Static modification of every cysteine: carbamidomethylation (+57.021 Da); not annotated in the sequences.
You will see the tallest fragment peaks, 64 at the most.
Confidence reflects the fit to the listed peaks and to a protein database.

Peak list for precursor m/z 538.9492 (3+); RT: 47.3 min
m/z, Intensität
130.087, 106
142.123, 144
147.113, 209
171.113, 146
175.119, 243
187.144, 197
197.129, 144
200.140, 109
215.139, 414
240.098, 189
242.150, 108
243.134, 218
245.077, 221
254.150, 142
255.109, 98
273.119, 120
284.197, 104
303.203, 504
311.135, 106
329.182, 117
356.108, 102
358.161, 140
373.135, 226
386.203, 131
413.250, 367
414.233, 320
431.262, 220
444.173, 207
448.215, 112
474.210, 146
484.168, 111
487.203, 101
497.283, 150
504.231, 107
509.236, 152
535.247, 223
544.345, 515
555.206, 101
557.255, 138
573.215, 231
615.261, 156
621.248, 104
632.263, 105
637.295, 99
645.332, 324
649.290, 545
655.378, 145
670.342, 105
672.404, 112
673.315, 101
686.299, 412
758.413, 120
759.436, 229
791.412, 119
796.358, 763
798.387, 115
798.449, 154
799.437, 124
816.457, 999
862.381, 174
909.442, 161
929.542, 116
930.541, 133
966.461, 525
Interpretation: IEDEQALGSQLQK[+27.9949]K
Confidence: probable, 90%
Mods: formylation on K13; Precursor error: -0.2 ppm; Matched intensity: 50%; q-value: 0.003; Source protein: Myosin-7 (Myh7, Q91Z83); Position in protein: 1094-1107; Organism: Mus musculus; Measured neutral mass: 1613.826 Da; Residues the ladder does not order: I1-E2
Explained peaks:
y1: 147.113
y2: 303.203
y3: 431.262
y4: 544.345
y5: 672.404
y6: 759.436
y7: 816.457
y8: 929.542
b2: 243.134
b3: 358.161
b4: 487.203
b5: 615.261
b6: 686.299
y1-NH3: 130.087
y3-H2O: 413.250
y3-NH3: 414.233
y5-NH3: 655.378
y7-H2O: 798.449
y7-NH3: 799.437
a2: 215.139
int. ALG: 242.150
int. GSQ-H2O: 255.109
int. GSQ: 273.119
int. SQL: 329.182
int. DEQ: 373.135
int. LGSQ: 386.203
int. DEQA: 444.173
y8 isotope: 930.541

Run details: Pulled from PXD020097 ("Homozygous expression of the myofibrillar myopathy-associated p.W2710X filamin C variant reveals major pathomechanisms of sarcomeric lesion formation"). Taxon: Mus musculus. The protein sample was treated with trypsin for digestion. The mass spectrometer was Q Exactive.